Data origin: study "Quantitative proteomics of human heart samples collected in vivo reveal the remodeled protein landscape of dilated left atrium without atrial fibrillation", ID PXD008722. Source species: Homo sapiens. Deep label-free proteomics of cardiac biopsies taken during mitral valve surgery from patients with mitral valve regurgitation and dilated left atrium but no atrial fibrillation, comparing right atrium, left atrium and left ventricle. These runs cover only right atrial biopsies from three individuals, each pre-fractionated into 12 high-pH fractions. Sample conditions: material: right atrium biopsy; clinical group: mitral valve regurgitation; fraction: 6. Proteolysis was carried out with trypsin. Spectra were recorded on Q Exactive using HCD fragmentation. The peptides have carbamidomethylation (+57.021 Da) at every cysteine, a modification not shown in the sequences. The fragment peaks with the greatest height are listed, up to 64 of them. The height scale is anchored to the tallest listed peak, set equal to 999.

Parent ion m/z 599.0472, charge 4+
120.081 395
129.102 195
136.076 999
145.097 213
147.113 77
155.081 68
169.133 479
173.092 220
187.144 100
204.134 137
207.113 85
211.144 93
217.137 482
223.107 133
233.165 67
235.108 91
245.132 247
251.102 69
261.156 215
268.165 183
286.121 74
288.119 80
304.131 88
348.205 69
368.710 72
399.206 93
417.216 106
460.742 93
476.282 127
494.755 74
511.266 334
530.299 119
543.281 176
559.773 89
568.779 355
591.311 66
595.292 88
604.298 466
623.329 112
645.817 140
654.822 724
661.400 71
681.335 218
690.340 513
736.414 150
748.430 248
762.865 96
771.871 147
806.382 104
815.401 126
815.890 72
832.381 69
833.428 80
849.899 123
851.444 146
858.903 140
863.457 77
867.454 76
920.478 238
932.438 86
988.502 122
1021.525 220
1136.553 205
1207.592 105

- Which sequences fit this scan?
  * LMATLFSSYATADTGDSGKSKGGK, 0.99

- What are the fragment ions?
  120.081 F immonium | 129.102 y1-H2O | 136.076 Y immonium | 145.097 int AT-CO | 147.113 y1 | 155.081 int AT-H2O | 173.092 int AT | 204.134 y2 | 207.113 int FS-CO | 217.137 a2 | 223.107 int SY-CO | 235.108 int FS | 245.132 b2 | 251.102 int SY | 261.156 y3 | 286.121 int MAT-H2O | 288.119 int TAD | 304.131 int MAT | 399.206 b4-H2O | 417.216 b4 | 460.742 y10++ | 476.282 y5 | 511.266 y11++ | 530.299 b5 | 559.773 y12-H2O++ | 568.779 y12++ | 595.292 y13-H2O++ | 604.298 y13++ | 645.817 y14-H2O++ | 654.822 y14++ | 661.400 y7 | 681.335 y15-H2O++ | 690.340 y15++ | 748.430 y8 | 762.865 y16-H2O++ | 771.871 y16++ | 806.382 y17-H2O++ | 833.428 b8-H2O | 849.899 y18-H2O++ | 858.903 y18++ | 863.457 y9 | 920.478 y10 | 932.438 y19++ | 1021.525 y11 | 1136.553 y12 | 1207.592 y13

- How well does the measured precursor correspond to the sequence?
  m/z calculated: 599.0468. Resulting error: +0.7 ppm.

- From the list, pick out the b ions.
  b2, b4 and b5.